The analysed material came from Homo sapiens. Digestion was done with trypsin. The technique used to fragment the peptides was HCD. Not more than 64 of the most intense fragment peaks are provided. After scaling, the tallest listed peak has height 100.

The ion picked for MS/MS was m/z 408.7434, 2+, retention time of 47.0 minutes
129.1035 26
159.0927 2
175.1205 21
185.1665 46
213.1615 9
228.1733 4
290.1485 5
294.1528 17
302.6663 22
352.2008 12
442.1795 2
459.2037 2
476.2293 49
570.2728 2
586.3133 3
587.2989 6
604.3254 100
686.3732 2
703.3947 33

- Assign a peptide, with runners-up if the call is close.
  IVKWDR (secure, 99%)

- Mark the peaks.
  - y4, 604.3254
- y3, 476.2293
- a2, 185.1665
- y5, 703.3947
- y4++, 302.6663
- y1, 175.1205
- y4-NH3++, 294.1528
- y5++, 352.2008
- b2, 213.1615
- y4-NH3, 587.2989
- y2, 290.1485
- internal-VK, 228.1733
- y4-H2O, 586.3133
- y3-NH3, 459.2037
- y5-NH3, 686.3732
- immonium W, 159.0927